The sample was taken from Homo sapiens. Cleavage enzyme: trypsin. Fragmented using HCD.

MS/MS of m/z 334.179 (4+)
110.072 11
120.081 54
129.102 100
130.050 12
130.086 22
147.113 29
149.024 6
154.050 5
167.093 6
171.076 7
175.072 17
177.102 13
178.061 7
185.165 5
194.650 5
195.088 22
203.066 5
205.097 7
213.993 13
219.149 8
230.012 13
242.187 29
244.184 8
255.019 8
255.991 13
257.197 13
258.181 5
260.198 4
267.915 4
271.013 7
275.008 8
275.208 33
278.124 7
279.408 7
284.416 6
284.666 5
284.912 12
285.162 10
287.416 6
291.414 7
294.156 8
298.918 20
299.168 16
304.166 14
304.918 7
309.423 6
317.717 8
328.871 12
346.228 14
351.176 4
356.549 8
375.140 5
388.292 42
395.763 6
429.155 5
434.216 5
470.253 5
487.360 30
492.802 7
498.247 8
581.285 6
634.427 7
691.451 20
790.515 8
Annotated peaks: 110.07 is imm(H); 120.08 is imm(F); 129.10 is y1-H2O; 130.09 is y1-NH3; 147.11 is y1; 167.09 is GH-CO internal; 175.07 is a2; 177.10 is GF-CO internal; 194.65 is y3^2; 195.09 is GH internal; 203.07 is b2; 205.10 is GF internal; 242.19 is IK internal; 244.18 is y4^2; 257.20 is y2-H2O; 258.18 is y2-NH3; 275.21 is y2; 294.16 is GHV internal; 304.17 is VGF internal; 317.72 is y5^2; 328.87 is y9^3; 346.23 is y6^2; 351.18 is GHVG internal; 388.29 is y3; 395.76 is y7^2; 429.16 is SM(+15.99)GH internal; 487.36 is y4; 492.80 is y9^2; 634.43 is y5; 691.45 is y6; 790.52 is y7
Rank 1: DSM(+15.99)GHVGFVIKK (99%)
Modifications: oxidation on M3
Explained intensity: 68%
Bond coverage: 9 of 11
Protein's organism: Homo sapiens